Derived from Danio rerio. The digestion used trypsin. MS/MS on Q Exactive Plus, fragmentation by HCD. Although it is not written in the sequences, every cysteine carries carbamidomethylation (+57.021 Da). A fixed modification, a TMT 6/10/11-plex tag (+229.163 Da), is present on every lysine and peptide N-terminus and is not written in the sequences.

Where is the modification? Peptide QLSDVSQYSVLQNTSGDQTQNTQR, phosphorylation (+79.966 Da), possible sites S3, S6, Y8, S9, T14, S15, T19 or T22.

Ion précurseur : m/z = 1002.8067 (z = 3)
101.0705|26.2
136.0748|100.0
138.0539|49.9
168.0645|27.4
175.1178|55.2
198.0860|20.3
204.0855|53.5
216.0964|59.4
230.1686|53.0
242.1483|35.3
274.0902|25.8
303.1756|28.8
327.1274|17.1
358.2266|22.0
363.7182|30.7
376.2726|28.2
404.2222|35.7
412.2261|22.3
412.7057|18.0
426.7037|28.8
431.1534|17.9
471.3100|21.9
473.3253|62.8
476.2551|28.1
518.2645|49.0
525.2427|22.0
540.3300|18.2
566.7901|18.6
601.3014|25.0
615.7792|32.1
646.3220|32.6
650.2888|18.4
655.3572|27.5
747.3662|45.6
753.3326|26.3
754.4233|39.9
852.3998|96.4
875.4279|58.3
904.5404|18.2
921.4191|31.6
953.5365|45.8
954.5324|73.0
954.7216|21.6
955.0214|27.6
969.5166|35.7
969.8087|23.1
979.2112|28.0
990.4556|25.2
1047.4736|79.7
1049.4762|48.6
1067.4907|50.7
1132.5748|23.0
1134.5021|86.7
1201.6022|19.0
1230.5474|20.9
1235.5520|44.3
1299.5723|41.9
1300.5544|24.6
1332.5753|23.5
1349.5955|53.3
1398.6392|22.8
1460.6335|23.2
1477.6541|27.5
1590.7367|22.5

S3 is the modified position, so the peptide reads QLS(+79.97)DVSQYSVLQNTSGDQTQNTQR. b4 at 753.3326 and b5 at 852.3998: consistent with S3, not with S6. ion(s): b4 at 753.3326, b5 at 852.3998 and b7 at 1067.4907 | fits: S3 | does not fit: Y8. For b4 at 753.3326, b5 at 852.3998 and b7 at 1067.4907, S3 gives a match and placement on S9 gives none.

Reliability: 99%
Fragment matches:
175.1178: y1 +R
303.1756: y2 +Q
404.2222: y3 +T
518.2645: y4 +N
646.3220: y5 +Q
747.3662: y6 +T
875.4279: y7 +Q
990.4556: y8 +D
1047.4736: y9 +G
1134.5021: y10 +S
1235.5520: y11 +T
1349.5955: y12 +N
1477.6541: y13 +Q
1590.7367: y14 +L
358.2266: b1 +Q
471.3100: b2 +L
753.3326: b4 +S(+79.97)D
852.3998: b5 +V
1067.4907: b7 +SQ
1230.5474: b8 +Y
1332.5753: y12-17
1460.6335: y13-17
540.3300: b3-98
655.3572: b4-98
754.4233: b5-98
921.4191: b6-18
969.5166: b7-98
1049.4762: b7-18
1132.5748: b8-98
1299.5723: b9-18
1300.5544: b9-17
1398.6392: b10-18
198.0860: int SQ-18
216.0964: int SQ
242.1483: int LQ
101.0705: Imm-Q
136.0748: Imm-Y
230.1686: tag ion